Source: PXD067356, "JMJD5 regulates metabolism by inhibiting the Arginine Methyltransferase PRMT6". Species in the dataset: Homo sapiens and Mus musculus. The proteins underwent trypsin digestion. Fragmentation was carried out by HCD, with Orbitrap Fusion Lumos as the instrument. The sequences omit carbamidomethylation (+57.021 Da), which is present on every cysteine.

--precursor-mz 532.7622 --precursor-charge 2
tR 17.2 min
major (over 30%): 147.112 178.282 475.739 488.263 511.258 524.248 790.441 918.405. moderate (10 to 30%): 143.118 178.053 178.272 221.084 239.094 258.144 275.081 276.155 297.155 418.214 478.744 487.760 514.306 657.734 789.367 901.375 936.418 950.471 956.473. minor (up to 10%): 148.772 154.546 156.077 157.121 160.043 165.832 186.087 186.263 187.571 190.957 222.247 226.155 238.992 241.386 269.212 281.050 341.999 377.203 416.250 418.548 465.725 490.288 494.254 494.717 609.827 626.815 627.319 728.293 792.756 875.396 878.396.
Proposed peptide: (carb)-ACGSRLTEK
Probability: 0.90
Also possible: nothing close
Calculated mass: 1063.5080 Da; Mass error: +1.7 ppm; Backbone bonds with an ion: 6 of 8; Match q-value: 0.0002; Measured neutral mass: 1063.510 Da; Residues the ladder does not order: G3-R5
Assigned peaks:
y1+	147.112
y2+	276.155
y3+	377.203
y4+	490.288
y7+	790.441
y8+	950.471
y8++	475.739
b2+	275.081
b7+	789.367
b8+	918.405
y2-H2O+	258.144
b8-NH3+	901.375
prec-NH3++	524.248